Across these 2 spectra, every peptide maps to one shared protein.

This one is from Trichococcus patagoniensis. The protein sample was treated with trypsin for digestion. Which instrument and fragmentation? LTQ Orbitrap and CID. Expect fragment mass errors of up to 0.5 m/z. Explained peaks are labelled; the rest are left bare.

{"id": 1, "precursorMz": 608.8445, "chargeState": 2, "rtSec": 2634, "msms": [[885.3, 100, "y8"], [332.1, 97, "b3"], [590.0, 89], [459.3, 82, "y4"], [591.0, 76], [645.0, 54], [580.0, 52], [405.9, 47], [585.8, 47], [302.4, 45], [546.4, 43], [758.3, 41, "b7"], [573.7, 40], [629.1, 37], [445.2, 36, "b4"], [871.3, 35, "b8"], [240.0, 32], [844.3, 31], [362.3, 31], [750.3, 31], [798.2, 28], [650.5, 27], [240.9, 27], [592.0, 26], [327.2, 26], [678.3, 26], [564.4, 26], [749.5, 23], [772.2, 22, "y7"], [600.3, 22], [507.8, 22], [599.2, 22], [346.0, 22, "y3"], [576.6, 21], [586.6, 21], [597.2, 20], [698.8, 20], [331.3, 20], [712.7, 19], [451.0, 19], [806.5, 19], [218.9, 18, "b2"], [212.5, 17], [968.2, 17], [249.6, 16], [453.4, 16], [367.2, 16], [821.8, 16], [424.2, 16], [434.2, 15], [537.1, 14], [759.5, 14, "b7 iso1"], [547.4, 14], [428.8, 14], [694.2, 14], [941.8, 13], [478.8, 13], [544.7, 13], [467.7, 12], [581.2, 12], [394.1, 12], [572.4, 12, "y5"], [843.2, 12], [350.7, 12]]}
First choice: M(ox)AILEAILNGR [high, 98%]

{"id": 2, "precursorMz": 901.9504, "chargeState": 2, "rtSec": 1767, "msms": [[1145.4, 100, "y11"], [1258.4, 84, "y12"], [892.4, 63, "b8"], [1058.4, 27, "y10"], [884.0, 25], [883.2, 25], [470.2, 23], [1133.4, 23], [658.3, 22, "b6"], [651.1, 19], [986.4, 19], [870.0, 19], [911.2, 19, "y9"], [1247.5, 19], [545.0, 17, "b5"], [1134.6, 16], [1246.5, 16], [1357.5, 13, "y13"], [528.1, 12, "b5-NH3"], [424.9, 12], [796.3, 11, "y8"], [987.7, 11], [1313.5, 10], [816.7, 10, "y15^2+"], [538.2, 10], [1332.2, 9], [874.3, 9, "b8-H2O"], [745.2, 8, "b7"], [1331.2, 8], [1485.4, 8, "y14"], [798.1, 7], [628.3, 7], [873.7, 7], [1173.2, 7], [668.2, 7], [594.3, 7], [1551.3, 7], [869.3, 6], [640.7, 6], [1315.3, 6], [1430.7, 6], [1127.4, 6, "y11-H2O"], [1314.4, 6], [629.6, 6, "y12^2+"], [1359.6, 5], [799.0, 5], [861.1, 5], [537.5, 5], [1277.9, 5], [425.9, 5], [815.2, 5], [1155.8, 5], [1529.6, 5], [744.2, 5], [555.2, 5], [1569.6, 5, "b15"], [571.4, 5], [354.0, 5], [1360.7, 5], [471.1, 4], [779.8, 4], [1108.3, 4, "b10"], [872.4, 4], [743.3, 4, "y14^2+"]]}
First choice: LGM(ox)QVISFDTSTSSVSK [high, 99%]

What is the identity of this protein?
Aspartate carbamoyltransferase (pyrB, A0A2T5IL26).

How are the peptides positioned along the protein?
LGMQVISFDTSTSSVSK (72-88), MAILEAILNGR (299-309).

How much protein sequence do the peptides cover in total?
Coverage = 28/313 residues = 9%.